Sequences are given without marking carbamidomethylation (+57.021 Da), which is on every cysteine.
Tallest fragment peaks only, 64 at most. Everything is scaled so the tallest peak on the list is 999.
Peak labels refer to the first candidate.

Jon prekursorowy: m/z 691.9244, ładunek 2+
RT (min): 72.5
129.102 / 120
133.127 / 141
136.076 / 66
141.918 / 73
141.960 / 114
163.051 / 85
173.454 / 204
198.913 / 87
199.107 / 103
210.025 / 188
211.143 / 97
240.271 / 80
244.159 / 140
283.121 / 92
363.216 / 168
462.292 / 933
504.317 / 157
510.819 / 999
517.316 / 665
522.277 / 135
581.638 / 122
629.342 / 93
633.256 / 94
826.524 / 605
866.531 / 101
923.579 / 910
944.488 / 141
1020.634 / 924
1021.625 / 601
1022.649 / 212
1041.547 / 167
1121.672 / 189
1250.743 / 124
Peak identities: 517.316 = y5, 826.524 = y8, 923.579 = y9, 462.292 = y9 2+, 1020.634 = y10, 510.819 = y10 2+, 1121.672 = y11, 1250.743 = y12, 363.216 = b3, 866.531 = b8, 244.159 = b2-H2O, 199.107 = int TP, 211.143 = int PL, 504.317 = int PPPLV
Matches:
* K[Label:2H(4)]ETPPPLVPPAAR[Label:13C(6)]: 99%
PTMs: a SILAC label on K1 and a heavy SILAC label on R13; Molecular formula: C57[13C]6H101[2H]4N17O17; Calculated mass: 1381.8327 Da; Error: +1.1 ppm; Explained intensity: 68%; Cleavages seen: 6 of 12; Protein: Methylosome protein WDR77 (WDR77, Q9BQA1); Location: 3-15; Protein's organism: Homo sapiens; Order taken from the database: P6-V8, P9-R13

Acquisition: Species: Homo sapiens. Sample conditions: strain: HEK293T; material: cells; extract: FLAG pull-down of PP7-tagged RNA. The peptides come from proteins digested with trypsin. MS/MS on Orbitrap Fusion, fragmentation by HCD.